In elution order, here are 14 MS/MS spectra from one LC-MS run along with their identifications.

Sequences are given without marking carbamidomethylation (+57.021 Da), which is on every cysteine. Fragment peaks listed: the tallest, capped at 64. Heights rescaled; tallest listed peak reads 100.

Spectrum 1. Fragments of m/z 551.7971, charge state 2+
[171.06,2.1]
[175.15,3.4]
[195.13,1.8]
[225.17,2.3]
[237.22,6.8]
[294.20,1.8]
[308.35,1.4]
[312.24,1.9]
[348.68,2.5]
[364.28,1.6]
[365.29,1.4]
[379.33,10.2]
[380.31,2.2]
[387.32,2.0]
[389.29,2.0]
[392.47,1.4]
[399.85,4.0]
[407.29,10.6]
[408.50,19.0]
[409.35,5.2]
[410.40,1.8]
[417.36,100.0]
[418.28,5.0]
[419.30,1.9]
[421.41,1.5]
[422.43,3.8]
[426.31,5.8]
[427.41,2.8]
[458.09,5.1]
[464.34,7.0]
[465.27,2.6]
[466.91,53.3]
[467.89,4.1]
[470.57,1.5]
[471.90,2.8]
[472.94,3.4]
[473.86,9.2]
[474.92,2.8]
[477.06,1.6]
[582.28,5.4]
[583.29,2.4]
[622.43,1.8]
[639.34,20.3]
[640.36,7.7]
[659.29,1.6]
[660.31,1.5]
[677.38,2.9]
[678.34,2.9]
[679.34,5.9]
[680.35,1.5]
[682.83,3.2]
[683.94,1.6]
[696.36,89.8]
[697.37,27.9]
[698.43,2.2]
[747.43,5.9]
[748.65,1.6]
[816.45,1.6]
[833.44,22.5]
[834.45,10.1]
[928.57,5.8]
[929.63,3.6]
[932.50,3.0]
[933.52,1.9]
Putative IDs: {"AVVHGGGVNHR": "99%"}
Bond coverage: 8 of 10
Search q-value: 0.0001
Peak labels:
- y1+, 175.15
- y2+, 312.24
- y3+, 426.31
- y5+, 582.28
- y6+, 639.34
- y7+, 696.36
- y7++, 348.68
- y8+, 833.44
- y8++, 417.36
- y9+, 932.50
- y9++, 466.91
- b2+, 171.06
- b4+, 407.29
- b5+, 464.34
- b8+, 677.38
- b10+, 928.57
- y7-NH3+, 679.34
- a4+, 379.33
- b5+ M+1, 465.27
- y5+ M+1, 583.29
- y6+ M+1, 640.36
- y7-NH3+ M+1, 680.35
- y7+ M+1, 697.37
- y8+ M+1, 834.45
- b10+ M+1, 929.63
- y9+ M+1, 933.52

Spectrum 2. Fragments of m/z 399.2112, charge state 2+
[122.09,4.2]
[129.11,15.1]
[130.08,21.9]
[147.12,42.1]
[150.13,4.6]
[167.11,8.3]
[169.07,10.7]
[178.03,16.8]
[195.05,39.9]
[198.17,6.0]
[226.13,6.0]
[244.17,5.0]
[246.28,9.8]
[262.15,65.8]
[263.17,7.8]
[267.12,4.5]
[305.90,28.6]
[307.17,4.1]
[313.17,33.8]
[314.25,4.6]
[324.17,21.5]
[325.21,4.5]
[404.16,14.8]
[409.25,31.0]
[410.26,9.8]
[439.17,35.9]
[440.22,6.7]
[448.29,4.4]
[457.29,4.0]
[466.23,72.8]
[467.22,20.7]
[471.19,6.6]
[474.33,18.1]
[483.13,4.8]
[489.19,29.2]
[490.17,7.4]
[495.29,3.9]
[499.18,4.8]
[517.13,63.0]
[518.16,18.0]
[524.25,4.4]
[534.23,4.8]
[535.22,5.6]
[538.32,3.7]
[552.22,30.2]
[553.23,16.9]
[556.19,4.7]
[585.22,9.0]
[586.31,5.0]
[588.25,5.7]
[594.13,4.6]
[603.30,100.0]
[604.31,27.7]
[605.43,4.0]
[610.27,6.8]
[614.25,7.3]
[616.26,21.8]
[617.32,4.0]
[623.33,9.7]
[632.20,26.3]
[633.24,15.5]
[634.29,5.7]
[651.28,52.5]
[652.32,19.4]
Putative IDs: {"GHEDLVK": "99%"}
Bond coverage: 5 of 6
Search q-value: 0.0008
From protein: arsenite-transporting ATPase (B9G79_00875, A0A1Z3N410)
Peak labels:
- y1+, 147.12
- y2+, 246.28
- y4+, 474.33
- y5+, 603.30
- b2+, 195.05
- b3+, 324.17
- b4+, 439.17
- b5+, 552.22
- b6+, 651.28
- y1-H2O+, 129.11
- y1-NH3+, 130.08
- y4-NH3+, 457.29
- b5-H2O+, 534.23
- a2+, 167.11
- a5+, 524.25
- a6+, 623.33
- b4+ M+1, 440.22
- y5+ M+1, 604.31
- b6+ M+1, 652.32

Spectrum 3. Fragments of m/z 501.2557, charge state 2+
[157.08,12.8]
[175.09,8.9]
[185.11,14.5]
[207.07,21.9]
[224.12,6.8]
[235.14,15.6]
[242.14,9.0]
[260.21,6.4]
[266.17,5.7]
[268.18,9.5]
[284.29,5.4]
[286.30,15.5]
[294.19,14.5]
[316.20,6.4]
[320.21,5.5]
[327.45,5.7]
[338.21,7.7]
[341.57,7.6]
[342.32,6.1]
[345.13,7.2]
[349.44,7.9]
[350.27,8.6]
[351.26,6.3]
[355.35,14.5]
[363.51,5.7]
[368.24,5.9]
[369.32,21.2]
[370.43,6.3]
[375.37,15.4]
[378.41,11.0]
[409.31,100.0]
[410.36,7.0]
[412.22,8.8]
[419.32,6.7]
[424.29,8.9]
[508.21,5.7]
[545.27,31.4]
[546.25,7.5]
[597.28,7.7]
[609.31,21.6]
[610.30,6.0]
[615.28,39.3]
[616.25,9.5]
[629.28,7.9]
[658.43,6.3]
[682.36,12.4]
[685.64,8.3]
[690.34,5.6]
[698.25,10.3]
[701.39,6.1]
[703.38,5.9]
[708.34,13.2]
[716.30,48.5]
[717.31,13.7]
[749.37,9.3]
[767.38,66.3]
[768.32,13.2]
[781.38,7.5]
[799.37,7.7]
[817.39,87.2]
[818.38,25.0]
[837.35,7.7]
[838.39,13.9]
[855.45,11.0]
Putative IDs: {"ALTTMEAHK": "99%"}
Bond coverage: 6 of 8
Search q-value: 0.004
From protein: Putative soluble lytic transglycosylase (mltE, Q6MNV6)
Peak labels:
- y2+, 284.29
- y3+, 355.35
- y5+, 615.28
- y6+, 716.30
- y7+, 817.39
- y7++, 409.31
- b2+, 185.11
- b3+, 286.30
- b8+, 855.45
- y2-H2O+, 266.17
- y3-NH3+, 338.21
- y5-H2O+, 597.28
- y7-H2O+, 799.37
- b3-H2O+, 268.18
- b6-H2O+, 629.28
- b8-H2O+, 837.35
- a2+, 157.08
- a7+, 690.34
- y5+ M+1, 616.25
- y6+ M+1, 717.31
- y7+ M+1, 818.38

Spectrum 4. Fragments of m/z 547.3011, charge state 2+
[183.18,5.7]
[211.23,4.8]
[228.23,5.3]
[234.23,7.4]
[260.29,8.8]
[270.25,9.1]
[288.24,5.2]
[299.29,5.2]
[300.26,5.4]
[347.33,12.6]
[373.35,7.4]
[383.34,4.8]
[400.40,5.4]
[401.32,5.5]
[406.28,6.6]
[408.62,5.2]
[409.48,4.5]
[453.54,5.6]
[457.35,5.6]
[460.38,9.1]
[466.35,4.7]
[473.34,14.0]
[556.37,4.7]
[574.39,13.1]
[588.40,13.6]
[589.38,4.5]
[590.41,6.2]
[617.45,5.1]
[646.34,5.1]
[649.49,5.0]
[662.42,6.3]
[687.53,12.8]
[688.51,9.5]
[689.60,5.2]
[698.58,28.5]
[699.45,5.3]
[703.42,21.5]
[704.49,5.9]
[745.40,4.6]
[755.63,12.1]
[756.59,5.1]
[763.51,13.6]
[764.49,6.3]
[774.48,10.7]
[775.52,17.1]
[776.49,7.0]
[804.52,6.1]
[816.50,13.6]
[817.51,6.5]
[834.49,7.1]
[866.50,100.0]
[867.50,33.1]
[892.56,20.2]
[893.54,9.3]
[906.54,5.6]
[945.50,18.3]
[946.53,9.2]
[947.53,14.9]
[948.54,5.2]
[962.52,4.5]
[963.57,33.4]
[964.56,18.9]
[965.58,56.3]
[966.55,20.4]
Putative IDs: {"KVYEEQGIK": "99%"}
Bond coverage: 7 of 8
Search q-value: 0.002
From protein: fructose-bisphosphate aldolase (B9G79_07520, A0A1Z3N7L0)
Peak labels:
- y2+, 260.29
- y5+, 574.39
- y6+, 703.42
- y7+, 866.50
- y8+, 965.58
- b2+, 228.23
- b5+, 649.49
- b7+, 834.49
- b8+, 947.53
- y3-H2O+, 299.29
- y3-NH3+, 300.26
- y5-H2O+, 556.37
- b2-NH3+, 211.23
- b3-H2O+, 373.35
- b7-H2O+, 816.50
- y6+ M+1, 704.49
- y7+ M+1, 867.50
- y8+ M+1, 966.55

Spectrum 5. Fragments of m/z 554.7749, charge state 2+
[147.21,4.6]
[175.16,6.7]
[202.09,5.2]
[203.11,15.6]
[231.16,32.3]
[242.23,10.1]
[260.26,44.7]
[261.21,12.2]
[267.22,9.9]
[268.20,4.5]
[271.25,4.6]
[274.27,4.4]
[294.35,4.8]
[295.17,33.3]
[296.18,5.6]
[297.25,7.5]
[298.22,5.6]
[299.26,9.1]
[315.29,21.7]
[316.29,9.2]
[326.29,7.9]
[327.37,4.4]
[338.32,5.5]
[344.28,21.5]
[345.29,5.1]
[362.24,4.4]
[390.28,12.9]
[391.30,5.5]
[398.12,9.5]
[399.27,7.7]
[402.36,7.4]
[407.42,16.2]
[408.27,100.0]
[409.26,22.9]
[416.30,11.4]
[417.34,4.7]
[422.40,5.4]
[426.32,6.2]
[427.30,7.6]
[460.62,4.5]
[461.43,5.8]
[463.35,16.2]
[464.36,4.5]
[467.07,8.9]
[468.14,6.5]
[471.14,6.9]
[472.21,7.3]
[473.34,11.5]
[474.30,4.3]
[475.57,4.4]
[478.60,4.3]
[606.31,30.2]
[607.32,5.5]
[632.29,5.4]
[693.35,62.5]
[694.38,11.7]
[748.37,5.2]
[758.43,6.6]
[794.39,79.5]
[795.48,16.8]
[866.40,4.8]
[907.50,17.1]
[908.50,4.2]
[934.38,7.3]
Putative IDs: {"NSLTSGM[Oxidation]QVR": "99%"}
Bond coverage: 7 of 9
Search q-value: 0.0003
Peak labels:
- y1+, 175.16
- y2+, 274.27
- y3+, 402.36
- y5+, 606.31
- y6+, 693.35
- y7+, 794.39
- y8+, 907.50
- b2+, 202.09
- b3+, 315.29
- b4+, 416.30
- b9+, 934.38
- b3-H2O+, 297.25
- b4-H2O+ or y7++, 398.12
- y5+ M+1, 607.32
- y6+ M+1, 694.38
- y7+ M+1, 795.48
- y8+ M+1, 908.50

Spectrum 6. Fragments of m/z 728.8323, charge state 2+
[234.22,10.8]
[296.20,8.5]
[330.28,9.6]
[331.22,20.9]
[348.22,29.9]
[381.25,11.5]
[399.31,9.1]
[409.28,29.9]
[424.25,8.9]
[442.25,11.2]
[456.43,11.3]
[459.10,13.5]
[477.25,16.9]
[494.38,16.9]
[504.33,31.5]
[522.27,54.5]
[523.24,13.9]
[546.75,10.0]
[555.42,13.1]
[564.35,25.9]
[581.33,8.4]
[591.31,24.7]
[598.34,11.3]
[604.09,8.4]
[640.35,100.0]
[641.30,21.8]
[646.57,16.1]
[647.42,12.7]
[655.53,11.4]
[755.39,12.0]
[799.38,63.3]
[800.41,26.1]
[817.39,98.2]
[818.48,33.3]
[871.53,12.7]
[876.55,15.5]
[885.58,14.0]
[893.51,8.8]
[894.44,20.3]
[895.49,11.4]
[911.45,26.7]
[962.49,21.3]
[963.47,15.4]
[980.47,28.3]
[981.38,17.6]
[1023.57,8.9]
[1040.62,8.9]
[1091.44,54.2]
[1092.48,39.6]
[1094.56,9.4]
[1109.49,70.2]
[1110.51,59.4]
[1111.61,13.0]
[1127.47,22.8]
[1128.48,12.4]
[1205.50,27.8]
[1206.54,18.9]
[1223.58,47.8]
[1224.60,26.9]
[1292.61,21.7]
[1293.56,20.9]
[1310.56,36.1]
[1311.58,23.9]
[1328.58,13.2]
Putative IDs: {"ESLSERDYENSK": "99%"}
Bond coverage: 9 of 11
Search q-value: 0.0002
From protein: Hypthetical protein (Bd2100, Q6MLB4)
Peak labels:
- y2+, 234.22
- y3+, 348.22
- y4+, 477.25
- y5+, 640.35
- y6+, 755.39
- y7+, 911.45
- y7++, 456.43
- y8+, 1040.62
- y9+, 1127.47
- y9++, 564.35
- b3+, 330.28
- b7+, 817.39
- b8+, 980.47
- b9+, 1109.49
- b10+, 1223.58
- b11+, 1310.56
- y3-NH3+, 331.22
- y7-NH3+, 894.44
- b4-H2O+, 399.31
- b7-H2O+, 799.38
- b8-H2O+, 962.49
- b9-H2O+, 1091.44
- b10-H2O+, 1205.50
- b11-H2O+, 1292.61
- b9++ or y9-H2O++, 555.42
- y5+ M+1, 641.30
- b7+ M+1, 818.48
- y7-NH3+ M+1, 895.49
- b8+ M+1, 981.38
- b9-H2O+ M+1, 1092.48
- b9+ M+1, 1110.51
- y9+ M+1, 1128.48
- b10+ M+1, 1224.60
- b11+ M+1, 1311.58

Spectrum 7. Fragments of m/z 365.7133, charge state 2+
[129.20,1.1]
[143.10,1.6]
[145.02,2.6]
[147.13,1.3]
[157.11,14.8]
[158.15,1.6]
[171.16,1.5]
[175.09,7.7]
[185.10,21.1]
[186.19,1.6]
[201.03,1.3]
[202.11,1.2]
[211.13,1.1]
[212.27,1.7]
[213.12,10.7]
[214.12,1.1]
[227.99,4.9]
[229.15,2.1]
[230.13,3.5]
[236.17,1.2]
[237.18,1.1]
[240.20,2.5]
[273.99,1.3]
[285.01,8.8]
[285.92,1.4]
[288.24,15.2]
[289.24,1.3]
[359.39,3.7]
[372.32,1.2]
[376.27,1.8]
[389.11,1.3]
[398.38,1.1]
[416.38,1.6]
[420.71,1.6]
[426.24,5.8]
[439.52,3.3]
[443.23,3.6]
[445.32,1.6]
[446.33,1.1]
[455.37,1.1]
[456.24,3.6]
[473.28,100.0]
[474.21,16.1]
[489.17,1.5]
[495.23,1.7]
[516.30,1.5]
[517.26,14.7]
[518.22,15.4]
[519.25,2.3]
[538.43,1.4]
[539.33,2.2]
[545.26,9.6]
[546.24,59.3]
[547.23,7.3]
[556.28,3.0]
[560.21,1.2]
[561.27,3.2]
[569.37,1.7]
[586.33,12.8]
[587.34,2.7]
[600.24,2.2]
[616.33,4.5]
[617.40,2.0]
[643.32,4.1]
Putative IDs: {"SGINALR": "99%"}
Bond coverage: 5 of 6
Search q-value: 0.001
From protein: PNPLA domain-containing protein (B9G79_00310, A0A1Z3N3R1)
Peak labels:
- y1+, 175.09
- y2+, 288.24
- y4+, 473.28
- y5+, 586.33
- y6+, 643.32
- b2+, 145.02
- b5+, 443.23
- b6+, 556.28
- y1-H2O+, 157.11
- y4-NH3+, 456.24
- b3-H2O+, 240.20
- b5-NH3+, 426.24
- b6-NH3+, 539.33
- a3+, 230.13
- y4+ M+1, 474.21
- y5+ M+1, 587.34

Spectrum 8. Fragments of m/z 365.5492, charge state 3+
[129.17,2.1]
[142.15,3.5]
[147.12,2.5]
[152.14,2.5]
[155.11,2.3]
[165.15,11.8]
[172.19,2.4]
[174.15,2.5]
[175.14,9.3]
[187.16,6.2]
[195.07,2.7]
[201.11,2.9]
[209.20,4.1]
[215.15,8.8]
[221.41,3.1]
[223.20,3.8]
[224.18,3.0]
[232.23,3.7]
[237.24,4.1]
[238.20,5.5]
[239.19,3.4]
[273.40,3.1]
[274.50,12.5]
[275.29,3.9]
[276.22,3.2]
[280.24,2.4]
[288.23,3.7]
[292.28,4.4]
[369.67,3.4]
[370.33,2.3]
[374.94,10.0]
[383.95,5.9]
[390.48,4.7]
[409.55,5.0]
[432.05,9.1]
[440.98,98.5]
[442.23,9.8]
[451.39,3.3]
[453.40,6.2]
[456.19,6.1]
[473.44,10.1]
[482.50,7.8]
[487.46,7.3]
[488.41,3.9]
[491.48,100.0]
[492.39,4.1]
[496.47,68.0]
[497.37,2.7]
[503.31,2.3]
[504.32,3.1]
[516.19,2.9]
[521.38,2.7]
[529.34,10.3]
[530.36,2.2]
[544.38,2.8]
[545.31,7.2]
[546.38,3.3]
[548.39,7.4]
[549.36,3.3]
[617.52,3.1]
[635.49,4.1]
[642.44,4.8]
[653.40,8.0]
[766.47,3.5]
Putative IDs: {"LTTHLSLPGR": "99%"}
Bond coverage: 8 of 9
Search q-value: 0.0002
Peak labels:
- y1+, 175.14
- y2+, 232.23
- y3++, 165.15
- y5+, 529.34
- y6+, 642.44
- y8++, 440.98
- y9++, 491.48
- b2+, 215.15
- b6+, 653.40
- b7+, 766.47
- b7-H2O++, 374.94
- a2+, 187.16
- a3+, 288.23
- y8-H2O++ or b8++, 432.05
- y5+ M+1, 530.36

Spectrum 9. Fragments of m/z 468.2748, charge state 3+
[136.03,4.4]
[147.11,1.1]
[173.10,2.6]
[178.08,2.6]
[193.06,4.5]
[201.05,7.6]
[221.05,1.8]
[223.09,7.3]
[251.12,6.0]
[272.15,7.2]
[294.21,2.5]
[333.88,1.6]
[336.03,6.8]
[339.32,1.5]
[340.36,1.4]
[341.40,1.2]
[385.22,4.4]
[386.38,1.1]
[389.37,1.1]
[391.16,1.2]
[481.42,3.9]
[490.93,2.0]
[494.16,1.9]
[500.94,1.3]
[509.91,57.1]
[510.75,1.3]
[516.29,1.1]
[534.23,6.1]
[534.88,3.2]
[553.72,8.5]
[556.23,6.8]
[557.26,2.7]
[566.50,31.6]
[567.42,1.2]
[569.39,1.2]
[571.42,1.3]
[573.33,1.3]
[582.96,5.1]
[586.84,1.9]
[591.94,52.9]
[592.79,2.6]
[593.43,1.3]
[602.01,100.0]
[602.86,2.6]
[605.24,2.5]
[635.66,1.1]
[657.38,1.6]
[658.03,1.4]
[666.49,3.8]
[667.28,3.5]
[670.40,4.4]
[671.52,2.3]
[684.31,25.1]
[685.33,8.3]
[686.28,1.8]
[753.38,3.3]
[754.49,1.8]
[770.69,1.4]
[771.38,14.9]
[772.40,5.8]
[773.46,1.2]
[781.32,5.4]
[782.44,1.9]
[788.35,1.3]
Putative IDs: {"AEALGYKPLATIR": "99%"}
Bond coverage: 7 of 12
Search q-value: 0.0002
From protein: Acetyl-CoA acyltransferase (Bd1835, Q6MM13)
Peak labels:
- y6+, 670.40
- y8++, 481.42
- y9++, 509.91
- y10++, 566.50
- y11++, 602.01
- y12++, 666.49
- b2+, 201.05
- b3+, 272.15
- b4+, 385.22
- b6+, 605.24
- a2+, 173.10
- imm(Y), 136.03
- b4+ M+1, 386.38
- y6+ M+1, 671.52

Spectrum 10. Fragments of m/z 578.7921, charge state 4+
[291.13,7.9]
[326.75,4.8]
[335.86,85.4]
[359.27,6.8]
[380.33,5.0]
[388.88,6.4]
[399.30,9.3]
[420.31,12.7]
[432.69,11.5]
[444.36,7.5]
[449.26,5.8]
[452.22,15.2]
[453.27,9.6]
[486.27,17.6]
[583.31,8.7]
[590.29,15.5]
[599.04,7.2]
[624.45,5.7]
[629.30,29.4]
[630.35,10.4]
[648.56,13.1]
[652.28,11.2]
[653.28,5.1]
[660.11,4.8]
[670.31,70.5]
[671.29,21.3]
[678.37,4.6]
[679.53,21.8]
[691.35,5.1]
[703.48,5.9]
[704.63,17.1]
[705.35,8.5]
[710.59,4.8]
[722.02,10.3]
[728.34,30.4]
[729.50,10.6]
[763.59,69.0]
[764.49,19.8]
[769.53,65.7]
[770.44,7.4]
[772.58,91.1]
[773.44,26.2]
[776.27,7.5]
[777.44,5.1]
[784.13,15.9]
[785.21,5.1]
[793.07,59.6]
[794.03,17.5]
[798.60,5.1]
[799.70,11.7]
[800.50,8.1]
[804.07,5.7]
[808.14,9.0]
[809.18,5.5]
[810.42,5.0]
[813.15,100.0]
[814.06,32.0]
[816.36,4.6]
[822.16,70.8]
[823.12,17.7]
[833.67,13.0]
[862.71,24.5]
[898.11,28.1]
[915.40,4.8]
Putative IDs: {"RLTEEVPGFHFETVPSSSHR": "90%"}
Bond coverage: 7 of 19
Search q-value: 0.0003
From protein: Hydrolase (B9G79_02085, A0A1Z3ND29)
Peak labels:
- y3+, 399.30
- y4+, 486.27
- y6+, 670.31
- y6++, 335.86
- y7+, 769.53
- y14++, 793.07
- b5+, 629.30
- b6+, 728.34
- b12++, 722.02
- b13++, 772.58
- b14++, 822.16
- y6-H2O+, 652.28
- y16-H2O++, 898.11
- b13-H2O++, 763.59
- b5+ M+1, 630.35
- y6+ M+1, 671.29
- b6+ M+1, 729.50
- y7+ M+1, 770.44

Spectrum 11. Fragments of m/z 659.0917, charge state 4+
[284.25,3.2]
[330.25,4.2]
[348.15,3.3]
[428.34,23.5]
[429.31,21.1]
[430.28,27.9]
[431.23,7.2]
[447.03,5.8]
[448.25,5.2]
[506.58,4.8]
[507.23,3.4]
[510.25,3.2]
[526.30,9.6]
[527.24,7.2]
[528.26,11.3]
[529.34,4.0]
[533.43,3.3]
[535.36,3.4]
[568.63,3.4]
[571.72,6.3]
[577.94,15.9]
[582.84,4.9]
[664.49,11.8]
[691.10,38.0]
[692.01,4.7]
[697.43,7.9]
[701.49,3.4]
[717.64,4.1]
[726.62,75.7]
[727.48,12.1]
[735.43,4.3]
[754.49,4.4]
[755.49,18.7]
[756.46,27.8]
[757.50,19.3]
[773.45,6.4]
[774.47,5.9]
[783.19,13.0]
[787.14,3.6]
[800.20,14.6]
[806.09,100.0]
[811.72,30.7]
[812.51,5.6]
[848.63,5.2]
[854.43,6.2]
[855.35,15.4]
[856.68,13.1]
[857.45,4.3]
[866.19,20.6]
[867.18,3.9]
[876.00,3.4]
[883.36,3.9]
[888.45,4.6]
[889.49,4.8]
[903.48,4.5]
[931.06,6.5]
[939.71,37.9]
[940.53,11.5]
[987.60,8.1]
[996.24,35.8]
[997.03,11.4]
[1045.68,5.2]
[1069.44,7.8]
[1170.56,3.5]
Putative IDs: {"AFGVHIEEEGLAYRGTFLVNPEGK": "99%"}
Bond coverage: 12 of 23
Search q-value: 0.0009
From protein: Alkyl hydroperoxide reductase C (B9G79_06685, A0A1Z3N751)
Peak labels:
- y4+, 430.28
- y7+, 756.46
- y8+, 903.48
- y12++, 691.10
- y13++, 726.62
- y14++, 783.19
- y15++, 811.72
- y16++, 876.00
- y22+++, 806.09
- b7+, 754.49
- b8+, 883.36
- b10+, 1069.44
- b16++, 866.19
- b16+++, 577.94
- b17++, 939.71
- b18++, 996.24
- b19++, 1045.68
- y5-H2O+ or b10-H2O++, 526.30
- b18+++ or y18-H2O+++, 664.49
- y4+ M+1, 431.23

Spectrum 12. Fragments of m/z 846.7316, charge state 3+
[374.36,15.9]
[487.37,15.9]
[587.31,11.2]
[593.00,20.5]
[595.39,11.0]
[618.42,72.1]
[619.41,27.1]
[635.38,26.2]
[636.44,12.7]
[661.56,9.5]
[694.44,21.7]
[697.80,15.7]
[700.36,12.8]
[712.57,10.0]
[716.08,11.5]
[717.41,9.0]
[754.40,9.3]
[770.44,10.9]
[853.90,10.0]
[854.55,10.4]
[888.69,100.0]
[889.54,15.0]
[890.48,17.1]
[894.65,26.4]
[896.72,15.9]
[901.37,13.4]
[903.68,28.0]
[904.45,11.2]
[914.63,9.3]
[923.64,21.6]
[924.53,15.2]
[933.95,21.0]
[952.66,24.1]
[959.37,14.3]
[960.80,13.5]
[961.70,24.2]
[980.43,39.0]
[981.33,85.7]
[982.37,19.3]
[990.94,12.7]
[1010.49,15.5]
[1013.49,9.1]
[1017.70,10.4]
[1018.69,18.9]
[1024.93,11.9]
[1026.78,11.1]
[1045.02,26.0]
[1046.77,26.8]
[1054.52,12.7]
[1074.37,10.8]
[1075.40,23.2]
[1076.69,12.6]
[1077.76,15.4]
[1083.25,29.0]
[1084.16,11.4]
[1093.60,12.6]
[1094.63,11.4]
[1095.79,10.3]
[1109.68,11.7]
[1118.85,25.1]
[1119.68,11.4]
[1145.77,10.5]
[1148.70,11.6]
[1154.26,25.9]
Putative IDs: {"VHSGTIVFGDYDGDGWVDMLAAGR": "99%"}
Bond coverage: 11 of 23
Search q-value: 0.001
From protein: Rhs family protein (B9G79_16685, A0A1Z3NCC8)
Peak labels:
- y4+, 374.36
- y5+, 487.37
- y6+, 618.42
- y9+, 1018.69
- b6+, 595.39
- b7+, 694.44
- b10+, 1013.49
- b16++, 853.90
- b17++, 903.68
- b19++, 1026.78
- b20++, 1083.25
- b21++, 1118.85
- b22++, 1154.26
- b17-H2O++, 894.65
- y6+ M+1, 619.41

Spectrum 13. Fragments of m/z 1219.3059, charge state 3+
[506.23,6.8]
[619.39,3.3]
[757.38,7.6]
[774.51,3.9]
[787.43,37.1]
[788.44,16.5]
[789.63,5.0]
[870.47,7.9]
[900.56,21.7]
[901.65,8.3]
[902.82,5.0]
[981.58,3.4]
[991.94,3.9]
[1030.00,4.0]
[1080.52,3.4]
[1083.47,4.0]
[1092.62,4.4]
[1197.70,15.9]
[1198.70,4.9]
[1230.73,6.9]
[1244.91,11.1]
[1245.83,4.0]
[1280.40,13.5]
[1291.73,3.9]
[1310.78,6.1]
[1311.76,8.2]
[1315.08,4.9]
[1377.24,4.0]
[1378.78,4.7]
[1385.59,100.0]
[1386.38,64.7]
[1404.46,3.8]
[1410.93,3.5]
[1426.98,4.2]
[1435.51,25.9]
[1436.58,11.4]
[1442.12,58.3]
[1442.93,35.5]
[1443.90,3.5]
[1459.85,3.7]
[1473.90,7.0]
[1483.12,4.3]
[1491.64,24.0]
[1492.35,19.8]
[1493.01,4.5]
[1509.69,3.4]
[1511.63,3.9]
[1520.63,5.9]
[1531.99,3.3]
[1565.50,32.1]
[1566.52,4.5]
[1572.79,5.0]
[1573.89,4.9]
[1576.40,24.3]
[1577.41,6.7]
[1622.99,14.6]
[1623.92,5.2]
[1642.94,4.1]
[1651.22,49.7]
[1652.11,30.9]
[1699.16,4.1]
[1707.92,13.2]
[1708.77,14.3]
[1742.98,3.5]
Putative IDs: {"NQLGDFVLPIAAIRGEGTSNEYLPAEIPALPSFR": "99%"}
Bond coverage: 14 of 33
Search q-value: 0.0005
From protein: AMP nucleosidase (amn, Q6MNL5)
Peak labels:
- y4+, 506.23
- y5+, 619.39
- y7+, 787.43
- y8+, 900.56
- y11+, 1197.70
- y12+, 1310.78
- y13+, 1473.90
- y18++, 981.58
- y23++, 1244.91
- y24++, 1280.40
- y26++, 1385.59
- y27++, 1442.12
- y28++, 1491.64
- y31++, 1651.22
- b7+, 774.51
- b26++, 1378.78
- b27++, 1435.51
- b7-NH3+, 757.38
- b8-NH3+, 870.47
- b10-NH3+, 1080.52
- y7+ M+1, 788.44
- y8+ M+1, 901.65
- y11+ M+1, 1198.70

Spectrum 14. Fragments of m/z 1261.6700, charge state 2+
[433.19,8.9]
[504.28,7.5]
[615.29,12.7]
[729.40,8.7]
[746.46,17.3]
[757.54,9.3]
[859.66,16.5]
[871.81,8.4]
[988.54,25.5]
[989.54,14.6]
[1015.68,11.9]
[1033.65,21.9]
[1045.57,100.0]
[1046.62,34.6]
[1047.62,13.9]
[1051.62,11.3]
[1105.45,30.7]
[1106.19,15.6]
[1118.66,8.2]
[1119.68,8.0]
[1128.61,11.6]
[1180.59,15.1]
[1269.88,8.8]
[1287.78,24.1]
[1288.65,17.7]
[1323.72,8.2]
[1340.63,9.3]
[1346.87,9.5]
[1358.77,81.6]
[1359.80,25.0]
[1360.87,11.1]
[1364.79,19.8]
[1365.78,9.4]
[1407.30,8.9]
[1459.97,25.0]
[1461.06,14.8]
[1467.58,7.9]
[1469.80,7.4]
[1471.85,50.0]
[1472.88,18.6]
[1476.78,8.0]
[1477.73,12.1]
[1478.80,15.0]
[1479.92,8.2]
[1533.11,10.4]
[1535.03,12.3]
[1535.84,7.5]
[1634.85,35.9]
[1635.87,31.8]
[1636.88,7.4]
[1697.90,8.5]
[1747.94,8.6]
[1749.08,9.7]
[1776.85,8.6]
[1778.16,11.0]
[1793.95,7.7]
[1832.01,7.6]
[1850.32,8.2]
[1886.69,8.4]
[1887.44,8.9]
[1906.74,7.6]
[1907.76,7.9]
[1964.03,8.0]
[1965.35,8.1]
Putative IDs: {"LDLAFGGTLYIAEIGELNQAAQSK": "99%"}
Bond coverage: 12 of 23
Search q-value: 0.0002
From protein: Nitrogen assimilation regulatory protein NtrX (ntrX, Q6MIW1)
Peak labels:
- y4+, 433.19
- y5+, 504.28
- y7+, 746.46
- y8+, 859.66
- y9+, 988.54
- y10+, 1045.57
- y12+, 1287.78
- y13+, 1358.77
- y14+, 1471.85
- y15+, 1634.85
- y16+, 1747.94
- b10+, 1051.62
- b13+, 1364.79
- b14+, 1477.73
- b15+, 1535.03
- y6-NH3+, 615.29
- y7-NH3+, 729.40
- y17-NH3+, 1832.01
- b8-H2O+, 757.54
- b10-H2O+, 1033.65
- b13-H2O+, 1346.87
- y9+ M+1, 989.54
- y10+ M+1, 1046.62
- y12+ M+1, 1288.65
- y13+ M+1, 1359.80
- b13+ M+1, 1365.78
- y14+ M+1, 1472.88
- b15+ M+1, 1535.84
- y15+ M+1, 1635.87
- y16+ M+1, 1749.08

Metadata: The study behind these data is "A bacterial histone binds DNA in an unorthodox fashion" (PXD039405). Proteolytic enzyme: trypsin. The spectra were recorded with CID fragmentation. Fragment tolerance: 0.5 m/z.